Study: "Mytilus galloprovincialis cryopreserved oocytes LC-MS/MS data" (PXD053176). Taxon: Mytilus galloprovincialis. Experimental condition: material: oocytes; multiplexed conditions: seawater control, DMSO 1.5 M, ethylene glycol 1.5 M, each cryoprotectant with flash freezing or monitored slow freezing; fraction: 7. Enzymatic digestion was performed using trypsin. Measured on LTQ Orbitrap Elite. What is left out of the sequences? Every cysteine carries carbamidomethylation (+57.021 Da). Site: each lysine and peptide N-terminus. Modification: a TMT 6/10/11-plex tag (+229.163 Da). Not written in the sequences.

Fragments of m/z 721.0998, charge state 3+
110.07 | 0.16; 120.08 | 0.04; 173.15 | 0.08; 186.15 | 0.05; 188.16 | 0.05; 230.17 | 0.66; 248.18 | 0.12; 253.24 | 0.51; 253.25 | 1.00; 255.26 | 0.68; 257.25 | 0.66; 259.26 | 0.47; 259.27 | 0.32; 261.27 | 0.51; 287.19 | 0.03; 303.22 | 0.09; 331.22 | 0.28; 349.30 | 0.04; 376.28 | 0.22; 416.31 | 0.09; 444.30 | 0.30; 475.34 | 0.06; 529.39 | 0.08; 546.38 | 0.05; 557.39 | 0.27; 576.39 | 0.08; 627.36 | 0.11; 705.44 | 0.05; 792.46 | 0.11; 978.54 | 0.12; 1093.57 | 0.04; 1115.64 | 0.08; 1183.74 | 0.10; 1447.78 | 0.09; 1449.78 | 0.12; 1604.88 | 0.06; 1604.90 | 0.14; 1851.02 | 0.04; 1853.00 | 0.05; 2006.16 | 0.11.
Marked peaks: 230.17 (tag ion), 303.22 (a_1), 331.22 (b_1), 376.28 (y_1), 416.31 (a_2), 444.30 (b_2), 475.34 (y_2), 529.39 (a_3), 557.39 (b_3), 576.39 (y_3), 627.36 (int(PGKD)), 705.44 (y_4), 792.46 (y_5), 978.54 (y_6), 1093.57 (y_7), 1183.74 (b_7), 1604.90 (y_10)
Plausible peptides:
* TLLPGKDWSETVK: near certain, 99%
Mods: only the fixed ones | Molecular formula: C91[13C]12H168N19[15N]3O27 | Intensity explained: 34% | Backbone bonds with an ion: 10 of 12 | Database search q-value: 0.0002 | Protein match: Transglutaminase 1 (MGAL_10B086924, A0A8B6DMF7) | Precursor neutral mass: 2160.278 Da